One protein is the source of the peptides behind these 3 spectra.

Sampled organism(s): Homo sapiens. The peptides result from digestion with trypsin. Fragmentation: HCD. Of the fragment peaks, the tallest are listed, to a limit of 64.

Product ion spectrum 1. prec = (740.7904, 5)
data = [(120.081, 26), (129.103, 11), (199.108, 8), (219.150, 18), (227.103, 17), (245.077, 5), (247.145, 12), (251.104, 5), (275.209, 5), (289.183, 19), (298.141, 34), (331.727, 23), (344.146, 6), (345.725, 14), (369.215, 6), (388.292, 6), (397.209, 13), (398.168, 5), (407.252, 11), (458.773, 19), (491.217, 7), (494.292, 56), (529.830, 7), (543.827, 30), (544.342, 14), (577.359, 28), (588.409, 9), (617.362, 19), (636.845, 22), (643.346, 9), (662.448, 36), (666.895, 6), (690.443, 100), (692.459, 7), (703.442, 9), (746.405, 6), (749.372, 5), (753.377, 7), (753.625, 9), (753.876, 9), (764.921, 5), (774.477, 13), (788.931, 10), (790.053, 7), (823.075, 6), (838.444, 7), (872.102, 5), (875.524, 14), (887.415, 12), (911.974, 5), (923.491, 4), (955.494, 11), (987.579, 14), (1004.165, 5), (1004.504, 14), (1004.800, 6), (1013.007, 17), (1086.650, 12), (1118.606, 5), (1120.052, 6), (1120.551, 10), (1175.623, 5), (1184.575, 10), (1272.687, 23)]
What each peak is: 275.209 [y2] | 388.292 [y3] | 588.409 [y5] | 703.442 [y6] | 774.477 [y7] | 875.524 [y8] | 1118.606 [y10] | 1175.623 [y11] | 1272.687 [y12] | 636.845 [y12(2+)] | 764.921 [y14(2+)] | 838.444 [y15(2+)] | 911.974 [y16(2+)] | 955.494 [y17(2+)] | 1120.052 [y20(2+)] | 1184.575 [y21(2+)] | 790.053 [y21(3+)] | 823.075 [y22(3+)] | 872.102 [y23(3+)] | 1004.165 [y27(3+)] | 407.252 [b3] | 577.359 [b5] | 289.183 [b5(2+)] | 690.443 [b6] | 345.725 [b6(2+)] | 458.773 [b8(2+)] | 987.579 [b9] | 494.292 [b9(2+)] | 1086.650 [b10] | 543.827 [b10(2+)] | 617.362 [b11(2+)] | 666.895 [b12(2+)] | 788.931 [b14(2+)] | 129.103 [y1-H2O] | 923.491 [y17-CH4SO(2+)] | 662.448 [a6] | 199.108 [int(PE-CO)] | 219.150 [int(VF-CO)] | 227.103 [int(PE)] | 245.077 [int(ED)] | 247.145 [int(VF)] | 298.141 [int(PEA)] | 344.146 [int(VED)] | 397.209 [int(GIPE)] | 398.168 [int(PGNE)] | 491.217 [int(FVED)] | 643.346 [int(PEAVFV)] | 120.081 [imm(F)] | 1004.504 [y27(3+) isotope] | 1120.551 [y20(2+) isotope]
Peptide: RLHLGIPEAVFVEDVDSFM[+15.9949]KQPGNETADTVLKK
How sure: very strong, 99%
Also possible: none in contention

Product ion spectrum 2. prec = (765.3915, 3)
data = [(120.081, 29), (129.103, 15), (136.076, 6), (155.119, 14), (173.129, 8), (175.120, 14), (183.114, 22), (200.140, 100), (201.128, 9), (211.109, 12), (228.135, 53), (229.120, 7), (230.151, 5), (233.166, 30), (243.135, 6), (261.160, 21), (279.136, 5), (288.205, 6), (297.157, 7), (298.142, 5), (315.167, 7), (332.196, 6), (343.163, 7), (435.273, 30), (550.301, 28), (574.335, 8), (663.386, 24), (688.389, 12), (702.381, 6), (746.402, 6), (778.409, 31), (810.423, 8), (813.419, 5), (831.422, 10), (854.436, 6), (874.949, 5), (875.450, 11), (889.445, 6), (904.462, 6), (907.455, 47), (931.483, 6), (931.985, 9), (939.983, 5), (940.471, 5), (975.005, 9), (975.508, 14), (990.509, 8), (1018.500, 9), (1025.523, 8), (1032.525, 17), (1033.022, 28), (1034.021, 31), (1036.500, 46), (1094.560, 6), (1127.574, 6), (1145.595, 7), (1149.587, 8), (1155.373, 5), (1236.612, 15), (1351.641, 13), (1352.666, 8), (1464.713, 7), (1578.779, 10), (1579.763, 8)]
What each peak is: 175.120 [y1] | 288.205 [y2] | 435.273 [y3] | 550.301 [y4] | 663.386 [y5] | 332.196 [y5(2+)] | 778.409 [y6] | 907.455 [y7] | 1036.500 [y8] | 1149.587 [y9] | 1236.612 [y10] | 1351.641 [y11] | 1464.713 [y12] | 1578.779 [y13] | 904.462 [y15(2+)] | 939.983 [y16(2+)] | 990.509 [y17(2+)] | 1034.021 [y18(2+)] | 228.135 [b2] | 315.167 [b3] | 1145.595 [b11] | 889.445 [y7-H2O] | 1018.500 [y8-H2O] | 211.109 [b2-NH3] | 297.157 [b3-H2O] | 298.142 [b3-NH3] | 813.419 [b8-NH3] | 1127.574 [b11-H2O] | 200.140 [a2] | 229.120 [int(LD)] | 230.151 [int(TK)] | 233.166 [int(FL-CO)] | 243.135 [int(LE)] | 261.160 [int(FL)] | 343.163 [int(NLD)] | 120.081 [imm(F)]
Peptide: NLSTATKNLDSLEEDLDFLR
How sure: very strong, 99%
Also possible: none in contention

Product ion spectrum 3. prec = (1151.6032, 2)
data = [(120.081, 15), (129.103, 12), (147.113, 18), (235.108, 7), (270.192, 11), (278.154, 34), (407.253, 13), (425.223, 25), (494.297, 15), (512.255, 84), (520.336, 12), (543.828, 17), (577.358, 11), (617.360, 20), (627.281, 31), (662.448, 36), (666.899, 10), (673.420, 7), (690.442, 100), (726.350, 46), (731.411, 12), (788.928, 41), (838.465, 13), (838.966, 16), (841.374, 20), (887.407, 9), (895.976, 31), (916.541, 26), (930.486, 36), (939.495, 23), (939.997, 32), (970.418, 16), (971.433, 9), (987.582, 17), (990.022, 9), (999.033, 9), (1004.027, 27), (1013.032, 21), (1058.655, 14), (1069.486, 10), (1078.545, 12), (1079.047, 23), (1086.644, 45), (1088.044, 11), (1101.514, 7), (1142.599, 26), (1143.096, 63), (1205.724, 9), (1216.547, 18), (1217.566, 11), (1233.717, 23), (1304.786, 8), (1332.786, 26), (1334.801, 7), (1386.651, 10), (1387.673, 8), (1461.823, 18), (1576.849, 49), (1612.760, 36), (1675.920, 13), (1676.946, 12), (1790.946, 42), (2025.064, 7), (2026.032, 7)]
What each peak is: 147.113 [y1] | 278.154 [y2] | 425.223 [y3] | 512.255 [y4] | 627.281 [y5] | 726.350 [y6] | 841.374 [y7] | 970.418 [y8] | 1069.486 [y9] | 1216.547 [y10] | 1386.651 [y12] | 1612.760 [y14] | 270.192 [b2] | 407.253 [b3] | 520.336 [b4] | 577.358 [b5] | 690.442 [b6] | 916.541 [b8] | 987.582 [b9] | 1086.644 [b10] | 543.828 [b10(2+)] | 1233.717 [b11] | 617.360 [b11(2+)] | 1332.786 [b12] | 666.899 [b12(2+)] | 1461.823 [b13] | 731.411 [b13(2+)] | 1576.849 [b14] | 788.928 [b14(2+)] | 1675.920 [b15] | 838.465 [b15(2+)] | 1790.946 [b16] | 895.976 [b16(2+)] | 939.495 [b17(2+)] | 2025.064 [b18] | 1013.032 [b18(2+)] | 1078.545 [b19(2+)] | 129.103 [y1-H2O] | 673.420 [b6-NH3] | 930.486 [b17-H2O(2+)] | 1004.027 [b18-H2O(2+)] | 662.448 [a6] | 1058.655 [a10] | 1205.724 [a11] | 1304.786 [a12] | 1142.599 [parent-H2O(2+)] | 1143.096 [parent-NH3(2+)] | 235.108 [int(SF)] | 120.081 [imm(F)] | 838.966 [b15(2+) isotope] | 939.997 [b17(2+) isotope] | 1079.047 [b19(2+) isotope]
Peptide: RLHLGIPEAVFVEDVDSFMK
How sure: very strong, 99%
Also possible: none in contention

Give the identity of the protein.
Prefoldin subunit 3 (VBP1, P61758).

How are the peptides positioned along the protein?
RLHLGIPEAVFVEDVDSFMK (20-39), RLHLGIPEAVFVEDVDSFMKQPGNETADTVLKK (20-52), NLSTATKNLDSLEEDLDFLR (147-166).

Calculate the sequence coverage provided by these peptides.
Coverage by residue: 53 of 197 (27%).